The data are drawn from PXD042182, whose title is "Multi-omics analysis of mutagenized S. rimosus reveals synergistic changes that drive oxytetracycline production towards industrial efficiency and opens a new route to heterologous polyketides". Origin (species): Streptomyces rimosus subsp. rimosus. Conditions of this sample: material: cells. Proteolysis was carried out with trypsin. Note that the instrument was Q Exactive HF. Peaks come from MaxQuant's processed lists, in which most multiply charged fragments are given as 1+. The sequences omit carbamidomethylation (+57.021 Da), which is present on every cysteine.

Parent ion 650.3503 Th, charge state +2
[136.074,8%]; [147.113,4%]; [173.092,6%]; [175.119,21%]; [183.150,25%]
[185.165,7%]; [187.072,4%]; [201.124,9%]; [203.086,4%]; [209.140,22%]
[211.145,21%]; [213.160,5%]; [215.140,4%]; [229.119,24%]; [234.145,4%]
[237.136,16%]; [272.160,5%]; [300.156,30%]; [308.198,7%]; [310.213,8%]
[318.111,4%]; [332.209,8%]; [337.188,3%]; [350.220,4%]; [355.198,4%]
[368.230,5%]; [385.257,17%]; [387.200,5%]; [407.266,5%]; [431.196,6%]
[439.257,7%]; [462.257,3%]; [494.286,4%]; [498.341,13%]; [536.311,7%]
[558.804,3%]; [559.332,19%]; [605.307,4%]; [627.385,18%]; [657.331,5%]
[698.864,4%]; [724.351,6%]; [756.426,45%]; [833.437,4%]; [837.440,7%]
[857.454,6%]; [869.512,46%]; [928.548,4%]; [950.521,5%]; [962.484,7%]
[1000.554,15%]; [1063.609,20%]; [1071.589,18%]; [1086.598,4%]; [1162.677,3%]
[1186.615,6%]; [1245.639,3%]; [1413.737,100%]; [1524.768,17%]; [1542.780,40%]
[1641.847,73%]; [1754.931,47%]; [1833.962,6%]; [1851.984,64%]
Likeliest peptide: LDAMLEEIPLR
Conf.: confident
Next best: none
Mods: none
Precursor error: -3.4 ppm
Explained intensity: 30%
Bond coverage: 9 of 10
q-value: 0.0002
Order taken from the database: P9-L10
Annotation:
[136.074,8%] unassigned; [147.113,4%] unassigned; [173.092,6%] unassigned; [175.119,21%] y1; [183.150,25%] unassigned
[185.165,7%] unassigned; [187.072,4%] unassigned; [201.124,9%] a2; [203.086,4%] unassigned; [209.140,22%] unassigned
[211.145,21%] unassigned; [213.160,5%] unassigned; [215.140,4%] unassigned; [229.119,24%] b2; [234.145,4%] unassigned
[237.136,16%] unassigned; [272.160,5%] a3; [300.156,30%] b3; [308.198,7%] unassigned; [310.213,8%] unassigned
[318.111,4%] int. DAM; [332.209,8%] unassigned; [337.188,3%] unassigned; [350.220,4%] unassigned; [355.198,4%] unassigned
[368.230,5%] y3-17; [385.257,17%] y3; [387.200,5%] unassigned; [407.266,5%] unassigned; [431.196,6%] b4
[439.257,7%] unassigned; [462.257,3%] unassigned; [494.286,4%] unassigned; [498.341,13%] y4; [536.311,7%] unassigned
[558.804,3%] unassigned; [559.332,19%] unassigned; [605.307,4%] unassigned; [627.385,18%] y5; [657.331,5%] unassigned
[698.864,4%] unassigned; [724.351,6%] unassigned; [756.426,45%] y6; [833.437,4%] unassigned; [837.440,7%] unassigned
[857.454,6%] unassigned; [869.512,46%] y7; [928.548,4%] unassigned; [950.521,5%] unassigned; [962.484,7%] unassigned
[1000.554,15%] y8; [1063.609,20%] unassigned; [1071.589,18%] y9; [1086.598,4%] unassigned; [1162.677,3%] unassigned
[1186.615,6%] y10; [1245.639,3%] unassigned; [1413.737,100%] unassigned; [1524.768,17%] unassigned; [1542.780,40%] unassigned
[1641.847,73%] unassigned; [1754.931,47%] unassigned; [1833.962,6%] unassigned; [1851.984,64%] unassigned